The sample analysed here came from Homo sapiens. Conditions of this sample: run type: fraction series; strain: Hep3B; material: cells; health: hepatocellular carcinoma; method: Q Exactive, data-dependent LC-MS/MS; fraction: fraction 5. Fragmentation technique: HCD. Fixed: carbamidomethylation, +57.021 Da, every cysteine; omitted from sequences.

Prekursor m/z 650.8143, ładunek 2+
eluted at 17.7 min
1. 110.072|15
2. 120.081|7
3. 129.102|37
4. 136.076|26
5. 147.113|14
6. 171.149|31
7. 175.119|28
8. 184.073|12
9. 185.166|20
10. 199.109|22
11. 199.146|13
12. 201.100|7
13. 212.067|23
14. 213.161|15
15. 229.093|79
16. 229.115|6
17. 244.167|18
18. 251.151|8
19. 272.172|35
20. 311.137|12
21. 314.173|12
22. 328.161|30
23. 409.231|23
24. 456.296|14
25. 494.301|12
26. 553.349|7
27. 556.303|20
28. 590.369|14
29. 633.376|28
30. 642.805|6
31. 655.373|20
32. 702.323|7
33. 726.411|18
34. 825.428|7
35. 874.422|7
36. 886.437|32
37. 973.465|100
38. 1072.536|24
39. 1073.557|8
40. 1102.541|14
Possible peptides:
#1 NNVSCAVFHPR - firm
Modifications: only the fixed ones | Chemical formula: C55H85N19O16S | Theoretical neutral mass: 1299.6142 Da | Error: -0.1 ppm | Intensity explained: 57% | Precursor neutral mass: 1299.614 Da | Residues whose order the peaks leave open: none
Fragment annotation: {"175.119": "y1 +R", "272.172": "y2 +P", "409.231": "y3 +H", "556.303": "y4 +F", "655.373": "y5 +V", "726.411": "y6 +A", "886.437": "y7 +C", "973.465": "y8 +S", "1072.536": "y9 +V", "229.093": "b2 +NN", "328.161": "b3 +V", "212.067": "b2-NH3", "311.137": "b3-NH3", "201.100": "a2", "110.072": "imm. H", "120.081": "imm. F"}